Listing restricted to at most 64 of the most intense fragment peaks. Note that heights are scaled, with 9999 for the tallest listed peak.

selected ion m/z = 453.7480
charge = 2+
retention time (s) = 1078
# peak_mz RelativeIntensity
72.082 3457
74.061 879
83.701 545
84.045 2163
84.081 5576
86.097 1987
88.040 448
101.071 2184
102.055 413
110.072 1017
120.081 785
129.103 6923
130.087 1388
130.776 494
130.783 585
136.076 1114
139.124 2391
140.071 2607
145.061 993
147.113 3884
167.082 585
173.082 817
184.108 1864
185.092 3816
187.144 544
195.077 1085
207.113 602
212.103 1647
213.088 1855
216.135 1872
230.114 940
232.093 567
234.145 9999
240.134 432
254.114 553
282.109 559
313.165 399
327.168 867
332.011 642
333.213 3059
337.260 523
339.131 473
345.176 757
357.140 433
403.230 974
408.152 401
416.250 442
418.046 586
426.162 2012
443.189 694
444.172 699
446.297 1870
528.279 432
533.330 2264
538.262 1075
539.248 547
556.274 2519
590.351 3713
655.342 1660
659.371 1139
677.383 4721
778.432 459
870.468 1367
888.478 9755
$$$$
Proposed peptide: QTSGSLVSK - 99%
Modifications: none
Calculated monoisotopic mass: 905.4818 Da
Error: -0.4 ppm
Backbone bonds with an ion: 8 of 8
From protein: CDKN2A-interacting protein (CDKN2AIP, Q9NXV6)
Residues: 378-386
Taxon: Homo sapiens
Measured neutral mass: 905.481 Da
Order not fixed by the main ion series: none
Peak assignments: V immonium = 72.08 | T immonium = 74.06 | Q-17 immonium = 84.05 | K-17 immonium = 84.08 | L/I immonium = 86.10 | a1 = 101.07 | y1-18 = 129.10 | y1-17 = 130.09 | internal SG = 145.06 | y1 = 147.11 | b2-18 = 212.10 | b2-17 = 213.09 | y2-18 = 216.14 | b2 = 230.11 | internal SGS = 232.09 | y2 = 234.15 | y3 = 333.21 | internal SGSL = 345.18 | b4-17 = 357.14 | b5-18 = 443.19 | b5-17 = 444.17 | y4 = 446.30 | y5 = 533.33 | b6-18 = 556.27 | y6 = 590.35 | b7-18 = 655.34 | y7-18 = 659.37 | y7 = 677.38 | y8 = 778.43

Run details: In terms of species, the sample is from Homo sapiens. Sample conditions: material: leukemic blasts; clinical group: acute myeloid leukemia; extract: MHC class I peptides. No protease digestion was performed before the peptides were measured. The mass spectrometer was Q Exactive HF.